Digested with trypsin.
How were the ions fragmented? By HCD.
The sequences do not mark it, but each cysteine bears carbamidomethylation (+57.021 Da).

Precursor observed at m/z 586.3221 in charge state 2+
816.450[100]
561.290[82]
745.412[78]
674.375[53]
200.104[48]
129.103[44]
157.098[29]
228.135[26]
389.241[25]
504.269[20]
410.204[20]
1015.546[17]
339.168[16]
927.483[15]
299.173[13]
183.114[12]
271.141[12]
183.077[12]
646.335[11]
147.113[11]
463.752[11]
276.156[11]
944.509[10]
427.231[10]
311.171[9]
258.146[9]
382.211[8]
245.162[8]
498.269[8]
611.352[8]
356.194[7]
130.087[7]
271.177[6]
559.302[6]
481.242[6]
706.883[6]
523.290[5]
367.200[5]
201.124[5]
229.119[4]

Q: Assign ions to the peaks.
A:
y1 +K: 147.113
y2 +E: 276.156
y3 +L: 389.241
y4 +N[Deamidated]: 504.269
y5 +G: 561.290
y6 +L: 674.375
y7 +A: 745.412
y8 +A: 816.450
y9 +Q: 944.509
y10 +A: 1015.546
b2 +GV: 157.098
b3 +A: 228.135
b4 +Q: 356.194
b5 +A: 427.231
b6 +A: 498.269
b7 +L: 611.352
y1-NH3: 130.087
y2-H2O: 258.146
y9-NH3: 927.483
y9-H2O^2+: 463.752
b4-NH3: 339.168
b5-NH3: 410.204
b6-NH3: 481.242
a2: 129.103
int. AQ: 200.104
int. N[Deamidated]L-CO: 201.124
int. N[Deamidated]L: 229.119
int. AQA: 271.141
int. VAQ: 299.173

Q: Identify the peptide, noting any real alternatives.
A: GVAQAALGN[Deamidated]LEK, confident

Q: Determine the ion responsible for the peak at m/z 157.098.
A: m/z 157.098 represents b2, namely the first 2 residues (GV), charge 1+.